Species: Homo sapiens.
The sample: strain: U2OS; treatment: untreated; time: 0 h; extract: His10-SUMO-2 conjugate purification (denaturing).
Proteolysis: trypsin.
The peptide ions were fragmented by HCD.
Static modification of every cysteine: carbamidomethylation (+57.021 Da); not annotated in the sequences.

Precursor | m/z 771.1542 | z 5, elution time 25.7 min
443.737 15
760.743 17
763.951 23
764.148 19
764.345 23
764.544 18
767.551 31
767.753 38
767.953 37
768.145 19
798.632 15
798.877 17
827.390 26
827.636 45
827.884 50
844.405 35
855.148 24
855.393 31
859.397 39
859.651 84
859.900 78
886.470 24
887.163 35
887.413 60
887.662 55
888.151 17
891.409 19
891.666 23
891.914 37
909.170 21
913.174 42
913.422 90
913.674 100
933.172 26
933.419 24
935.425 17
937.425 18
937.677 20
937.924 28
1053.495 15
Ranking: {"NSSQQDNSSRESPSLEDEETKKEEETPKQEEQK as its M+1 isotope": "low"}
Neutral mass: 3850.735 Da (M+1 peak)
Ions assigned:
443.737 15 y7 2+
760.743 17 ?
763.951 23 ?
764.148 19 ?
764.345 23 ?
764.544 18 ?
767.551 31 parent-NH3 5+
767.753 38 parent-NH3 5+ isotope
767.953 37 parent-NH3 5+ 2nd isotope
768.145 19 ?
798.632 15 ?
798.877 17 ?
827.390 26 ?
827.636 45 ?
827.884 50 ?
844.405 35 y21 3+
855.148 24 ?
855.393 31 ?
859.397 39 ?
859.651 84 ?
859.900 78 ?
886.470 24 y7
887.163 35 ?
887.413 60 ?
887.662 55 ?
888.151 17 ?
891.409 19 ?
891.666 23 ?
891.914 37 ?
909.170 21 ?
913.174 42 ?
913.422 90 ?
913.674 100 ?
933.172 26 ?
933.419 24 ?
935.425 17 ?
937.425 18 ?
937.677 20 ?
937.924 28 ?
1053.495 15 ?